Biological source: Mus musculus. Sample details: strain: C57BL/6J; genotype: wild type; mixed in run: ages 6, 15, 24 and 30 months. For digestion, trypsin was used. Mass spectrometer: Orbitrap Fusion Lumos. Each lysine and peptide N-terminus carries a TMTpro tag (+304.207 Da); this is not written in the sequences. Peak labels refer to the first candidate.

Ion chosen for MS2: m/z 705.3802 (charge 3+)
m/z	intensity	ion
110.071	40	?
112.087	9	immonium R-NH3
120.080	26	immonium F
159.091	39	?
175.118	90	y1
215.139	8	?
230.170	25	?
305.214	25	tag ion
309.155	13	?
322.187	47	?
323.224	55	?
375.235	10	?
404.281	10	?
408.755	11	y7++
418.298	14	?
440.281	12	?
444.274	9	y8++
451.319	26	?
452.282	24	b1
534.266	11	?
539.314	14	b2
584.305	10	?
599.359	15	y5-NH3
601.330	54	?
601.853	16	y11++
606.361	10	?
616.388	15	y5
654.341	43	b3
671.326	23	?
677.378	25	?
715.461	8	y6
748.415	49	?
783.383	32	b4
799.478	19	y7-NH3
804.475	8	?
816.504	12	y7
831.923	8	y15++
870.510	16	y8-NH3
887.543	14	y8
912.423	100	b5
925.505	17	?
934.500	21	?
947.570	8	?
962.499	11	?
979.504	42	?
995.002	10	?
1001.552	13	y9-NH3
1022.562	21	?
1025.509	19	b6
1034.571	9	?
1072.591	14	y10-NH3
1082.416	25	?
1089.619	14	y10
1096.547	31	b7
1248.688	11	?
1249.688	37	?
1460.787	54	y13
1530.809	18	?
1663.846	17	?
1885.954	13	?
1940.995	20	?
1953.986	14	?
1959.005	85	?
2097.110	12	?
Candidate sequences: {"FSN(deam)EEIAMATVTALRR": "high, 99%"}
Formula: C85[13C]7H153N23[15N]2O29S; Precursor mass error: +1.2 ppm; Explained intensity: 42%